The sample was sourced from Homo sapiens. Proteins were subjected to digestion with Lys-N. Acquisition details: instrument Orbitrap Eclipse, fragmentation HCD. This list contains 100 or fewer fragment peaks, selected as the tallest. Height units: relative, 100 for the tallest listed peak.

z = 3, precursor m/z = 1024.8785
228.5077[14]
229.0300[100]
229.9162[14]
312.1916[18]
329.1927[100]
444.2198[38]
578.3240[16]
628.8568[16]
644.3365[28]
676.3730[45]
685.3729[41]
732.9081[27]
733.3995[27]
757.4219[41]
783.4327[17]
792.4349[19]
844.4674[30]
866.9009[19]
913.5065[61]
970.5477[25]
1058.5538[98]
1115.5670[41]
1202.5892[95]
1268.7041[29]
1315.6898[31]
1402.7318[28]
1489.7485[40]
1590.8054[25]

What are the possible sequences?
1. KYRIPADVDPLTITSSLSSDGVLTVN(deam)GPR [0.99]

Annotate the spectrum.
internal PLT at 312.1916 | y3 at 329.1927 | y4 at 444.2198 | y6 at 644.3365 | b12-18(2+) at 676.3730 | b12(2+) at 685.3729 | b13-18(2+) at 732.9081 | b13-17(2+) at 733.3995 | y7 at 757.4219 | b14-18(2+) at 783.4327 | b14(2+) at 792.4349 | b7 at 844.4674 | y9 at 913.5065 | b9 at 1058.5538 | y11 at 1115.5670 | y12 at 1202.5892 | b11 at 1268.7041 | y13 at 1315.6898 | y14 at 1402.7318 | y15 at 1489.7485 | y16 at 1590.8054

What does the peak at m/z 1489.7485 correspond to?
m/z 1489.7485 is labelled y15, which refers to the last 15 residues (SSLSSDGVLTVNGPR), charge 1+.